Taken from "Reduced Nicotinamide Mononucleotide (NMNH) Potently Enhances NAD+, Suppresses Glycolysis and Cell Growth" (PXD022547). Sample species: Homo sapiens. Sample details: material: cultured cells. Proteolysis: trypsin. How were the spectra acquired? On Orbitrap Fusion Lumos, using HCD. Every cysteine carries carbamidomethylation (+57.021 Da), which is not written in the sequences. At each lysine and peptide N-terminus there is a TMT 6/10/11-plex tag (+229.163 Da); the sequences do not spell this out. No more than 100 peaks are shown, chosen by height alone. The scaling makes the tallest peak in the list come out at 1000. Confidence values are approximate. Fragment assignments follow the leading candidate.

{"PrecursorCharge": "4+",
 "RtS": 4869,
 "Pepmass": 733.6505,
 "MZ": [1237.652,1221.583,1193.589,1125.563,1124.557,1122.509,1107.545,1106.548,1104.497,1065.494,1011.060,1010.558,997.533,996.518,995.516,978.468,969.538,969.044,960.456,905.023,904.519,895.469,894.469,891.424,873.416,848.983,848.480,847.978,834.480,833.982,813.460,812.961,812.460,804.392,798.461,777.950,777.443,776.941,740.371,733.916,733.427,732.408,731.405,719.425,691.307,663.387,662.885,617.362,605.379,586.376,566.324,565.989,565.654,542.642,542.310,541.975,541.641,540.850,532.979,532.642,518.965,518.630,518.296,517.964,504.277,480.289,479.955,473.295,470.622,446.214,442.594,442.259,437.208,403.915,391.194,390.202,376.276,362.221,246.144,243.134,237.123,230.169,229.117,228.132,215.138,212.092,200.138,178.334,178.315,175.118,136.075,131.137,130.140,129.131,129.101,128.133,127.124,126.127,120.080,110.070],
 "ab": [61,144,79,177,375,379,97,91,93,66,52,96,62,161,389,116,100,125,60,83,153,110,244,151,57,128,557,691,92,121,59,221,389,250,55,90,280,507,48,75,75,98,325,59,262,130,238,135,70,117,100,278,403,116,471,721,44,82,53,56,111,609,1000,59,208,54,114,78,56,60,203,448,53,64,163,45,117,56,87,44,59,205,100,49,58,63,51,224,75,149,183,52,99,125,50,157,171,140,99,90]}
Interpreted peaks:
ion	m/z
y1	175.12
y3	391.19
y4	504.28
y5	617.36
y6	731.41
y7	894.47
y8	995.52
y9	1124.56
y10	1237.65
b3	473.30
b4	586.38
b5++	362.22
b6++	540.85
b7+++	403.92
b8++	662.89
b8+++	442.26
b9++	719.43
b9+++	479.96
b10++	776.94
b10+++	518.30
b11++	812.46
b11+++	541.98
b12++	847.98
b12+++	565.65
b13++	904.52
b14++	969.04
y9-H2O	1106.55
b15-H2O++	1010.56
internal NL-CO	200.14
internal IE-CO	215.14
internal NL	228.13
internal DI	229.12
internal IE	243.13
Imm-H	110.07
Imm-Y	136.08
intact tag	230.17
reporter	126.13
reporter	127.12
reporter	128.13
reporter	129.13
reporter	130.14
reporter	131.14
b8+++ iso1	442.59
b9+++ iso1	480.29
b10+++ iso1	518.63
b10+++ iso2	518.97
b11+++ iso1	542.31
b11+++ iso2	542.64
b12+++ iso1	565.99
b12+++ iso2	566.32
b8++ iso1	663.39
y6 iso1	732.41
b10++ iso1	777.44
b10++ iso2	777.95
b11++ iso1	812.96
b11++ iso2	813.46
b12++ iso1	848.48
b12++ iso2	848.98
y7 iso1	895.47
b13++ iso1	905.02
b14++ iso1	969.54
y8 iso1	996.52
b15-H2O++ iso1	1011.06
y9-H2O iso1	1107.55
y9 iso1	1125.56
Ranking:
1) SVGIHKEDIDAAIETYNLLSER - firm
Mods: only the fixed ones
Calculated monoisotopic mass: 2930.5755 Da
Mass error: -0.9 ppm
Explained intensity: 79%
Cleavages seen: 18 of 21
Protein match: Ribonucleoside-diphosphate reductase large subunit (RRM1, P23921)
Residues: 175-196
Observed mass: 2930.573 Da
Peptide ends: one end was not made by the enzyme